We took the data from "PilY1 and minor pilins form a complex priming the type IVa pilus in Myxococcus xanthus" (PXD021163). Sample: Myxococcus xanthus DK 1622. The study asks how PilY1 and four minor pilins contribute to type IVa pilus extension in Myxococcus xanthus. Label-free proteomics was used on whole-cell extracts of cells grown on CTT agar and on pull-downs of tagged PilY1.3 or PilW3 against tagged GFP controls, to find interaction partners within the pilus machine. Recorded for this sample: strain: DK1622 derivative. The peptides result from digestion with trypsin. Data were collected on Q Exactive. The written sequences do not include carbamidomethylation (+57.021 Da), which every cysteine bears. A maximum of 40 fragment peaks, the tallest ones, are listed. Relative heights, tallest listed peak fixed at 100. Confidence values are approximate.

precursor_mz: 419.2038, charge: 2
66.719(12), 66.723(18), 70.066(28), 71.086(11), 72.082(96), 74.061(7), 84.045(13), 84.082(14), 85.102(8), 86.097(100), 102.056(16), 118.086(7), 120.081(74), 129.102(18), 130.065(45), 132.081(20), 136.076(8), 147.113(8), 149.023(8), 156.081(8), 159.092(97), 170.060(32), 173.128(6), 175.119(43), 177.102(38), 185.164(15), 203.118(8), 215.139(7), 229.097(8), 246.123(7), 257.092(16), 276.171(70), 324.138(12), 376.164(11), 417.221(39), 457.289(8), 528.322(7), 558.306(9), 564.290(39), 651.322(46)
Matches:
#1 WSFGGQR: 99%
Modifications: none; Chemical formula: C38H52N12O10; Error: +0.1 ppm; Bonds covered: 4 of 6; Protein's organism: Myxococcus xanthus; Observed mass: 836.393 Da
Peak annotations: 159.092: Imm-W; 120.081: Imm-F; 651.322: y6; 175.119: y1; 564.290: y5; 417.221: y4; 84.045: Imm-Q-NH3; 246.123: a2